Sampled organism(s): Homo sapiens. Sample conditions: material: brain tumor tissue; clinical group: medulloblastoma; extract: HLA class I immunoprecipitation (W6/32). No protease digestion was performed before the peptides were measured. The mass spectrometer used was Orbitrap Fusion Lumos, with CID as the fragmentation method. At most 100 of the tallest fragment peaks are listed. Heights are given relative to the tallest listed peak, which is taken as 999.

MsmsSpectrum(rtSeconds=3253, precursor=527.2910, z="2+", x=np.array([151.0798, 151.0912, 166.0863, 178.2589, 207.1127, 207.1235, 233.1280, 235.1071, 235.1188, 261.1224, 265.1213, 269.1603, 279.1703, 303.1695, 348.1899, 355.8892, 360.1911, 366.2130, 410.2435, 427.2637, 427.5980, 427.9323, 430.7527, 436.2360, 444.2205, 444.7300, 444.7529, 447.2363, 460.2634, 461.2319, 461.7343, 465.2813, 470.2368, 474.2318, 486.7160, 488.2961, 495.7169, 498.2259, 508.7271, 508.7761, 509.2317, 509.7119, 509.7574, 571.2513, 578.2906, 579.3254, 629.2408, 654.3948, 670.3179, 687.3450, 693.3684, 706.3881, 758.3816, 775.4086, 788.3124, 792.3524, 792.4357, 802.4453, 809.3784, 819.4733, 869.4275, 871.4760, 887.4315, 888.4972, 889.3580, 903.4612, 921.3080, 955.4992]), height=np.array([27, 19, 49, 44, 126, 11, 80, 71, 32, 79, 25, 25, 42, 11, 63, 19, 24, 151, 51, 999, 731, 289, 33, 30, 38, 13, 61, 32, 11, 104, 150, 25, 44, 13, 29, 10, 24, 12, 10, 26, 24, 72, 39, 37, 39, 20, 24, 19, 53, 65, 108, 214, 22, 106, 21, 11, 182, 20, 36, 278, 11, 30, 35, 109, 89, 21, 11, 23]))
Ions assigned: 166.09 y1 +F; 279.17 y2 +L; 578.29 y5 +NGQ; 706.39 y6 +K; 819.47 y7 +I; 410.24 y7²⁺; 235.11 b2 +AY; 348.19 b3 +I; 775.41 b7; 888.50 b8 +L; 444.75 b8²⁺; 802.45 y7-NH3; 758.38 b7-NH3; 871.48 b8-NH3; 436.24 b8-NH3²⁺; 207.11 a2
Putative peptide: AYIKNGQLF, 99%
Modified residues: none; Formula: C50H76N12O13; Mass error: +1.9 ppm; Matched intensity: 25%; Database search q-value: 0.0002; Organism: Homo sapiens; Precursor neutral mass: 1052.567 Da; Stretches of unproven order: A1-Y2, N5-Q7